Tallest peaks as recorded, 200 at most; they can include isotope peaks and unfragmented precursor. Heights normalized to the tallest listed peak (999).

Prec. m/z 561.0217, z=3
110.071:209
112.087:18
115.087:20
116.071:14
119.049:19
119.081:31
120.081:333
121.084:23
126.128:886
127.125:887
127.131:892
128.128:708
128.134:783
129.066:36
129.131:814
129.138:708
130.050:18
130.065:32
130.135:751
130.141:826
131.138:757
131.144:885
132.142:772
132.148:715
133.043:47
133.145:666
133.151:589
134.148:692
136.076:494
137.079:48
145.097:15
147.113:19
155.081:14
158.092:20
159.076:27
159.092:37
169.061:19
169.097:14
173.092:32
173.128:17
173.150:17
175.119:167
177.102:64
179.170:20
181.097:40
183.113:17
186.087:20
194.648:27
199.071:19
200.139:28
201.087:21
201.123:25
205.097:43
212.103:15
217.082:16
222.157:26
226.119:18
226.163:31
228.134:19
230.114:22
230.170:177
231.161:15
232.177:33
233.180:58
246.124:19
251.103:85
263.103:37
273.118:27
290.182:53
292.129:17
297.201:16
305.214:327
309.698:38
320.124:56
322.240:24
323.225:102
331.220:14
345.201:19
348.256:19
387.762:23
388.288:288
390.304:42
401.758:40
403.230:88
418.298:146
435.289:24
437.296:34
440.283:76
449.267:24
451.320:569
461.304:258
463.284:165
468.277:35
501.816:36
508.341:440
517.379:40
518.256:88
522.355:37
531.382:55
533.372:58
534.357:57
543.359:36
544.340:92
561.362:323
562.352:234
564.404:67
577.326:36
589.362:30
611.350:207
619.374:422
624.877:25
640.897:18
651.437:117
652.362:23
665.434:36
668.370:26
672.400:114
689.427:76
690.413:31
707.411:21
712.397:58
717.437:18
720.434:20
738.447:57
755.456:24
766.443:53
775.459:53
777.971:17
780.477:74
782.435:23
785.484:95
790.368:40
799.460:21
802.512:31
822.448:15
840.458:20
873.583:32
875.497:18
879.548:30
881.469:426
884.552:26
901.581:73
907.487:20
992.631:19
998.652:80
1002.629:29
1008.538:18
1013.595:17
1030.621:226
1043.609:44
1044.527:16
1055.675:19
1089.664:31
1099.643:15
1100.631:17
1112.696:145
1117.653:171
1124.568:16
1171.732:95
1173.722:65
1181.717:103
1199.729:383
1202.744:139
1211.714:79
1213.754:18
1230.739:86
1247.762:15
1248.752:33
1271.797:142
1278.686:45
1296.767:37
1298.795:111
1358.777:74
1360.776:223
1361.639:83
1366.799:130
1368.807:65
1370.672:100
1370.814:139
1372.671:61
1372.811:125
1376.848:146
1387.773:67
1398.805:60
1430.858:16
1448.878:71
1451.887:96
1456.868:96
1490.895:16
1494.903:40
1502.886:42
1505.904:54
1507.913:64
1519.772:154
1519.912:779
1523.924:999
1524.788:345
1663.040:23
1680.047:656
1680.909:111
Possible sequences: {"[+304.2071]-RVELVESLK[+304.2071]": "fairly confident"}
Molecular formula: C63[13C]14H135N15[15N]4O21
Theoretical neutral mass: 1680.0431 Da
Mass error: +0.1 ppm
Intensity explained: 52%
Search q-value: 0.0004
Measured neutral mass: 1680.043 Da
Residues the ladder does not order: V2-E3
Peak annotations: 112.087 = imm(R-NH3), 126.128 = reporter ion, 127.125 = reporter ion, 127.131 = reporter ion, 128.128 = reporter ion, 128.134 = reporter ion, 129.131 = reporter ion, 129.138 = reporter ion, 130.135 = reporter ion, 130.141 = reporter ion, 131.138 = reporter ion, 131.144 = reporter ion, 132.142 = reporter ion, 132.148 = reporter ion, 133.145 = reporter ion, 133.151 = reporter ion, 134.148 = reporter ion, 226.163 = y1^2, 231.161 = b1^2, 305.214 = intact tag, 401.758 = b4^2, 451.320 = y1, 543.359 = b2-NH3, 564.404 = y2, 651.437 = y3, 672.400 = b3-NH3, 689.427 = b3, 780.477 = y4, 785.484 = b4-NH3, 802.512 = b4, 873.583 = a5, 879.548 = y5, 884.552 = b5-NH3, 901.581 = b5, 992.631 = y6, 1002.629 = a6, 1013.595 = b6-NH3, 1030.621 = b6, 1089.664 = a7, 1099.643 = b7-H2O, 1100.631 = b7-NH3, 1117.653 = b7, 1202.744 = a8, 1230.739 = b8
Probable co-eluting peptide: [+304.2071]-SAVGFDYQGK[+304.2071], 3+, precursor 560.65. Ions: 463.284 = b2, 508.341 = y2, 562.352 = b3, 619.374 = b4, 766.443 = b5, 799.460 = y4, 881.469 = b6, 1044.527 = b7

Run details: Source organism: Rattus norvegicus. The peptides result from digestion with trypsin. Acquisition was done on Q Exactive HF.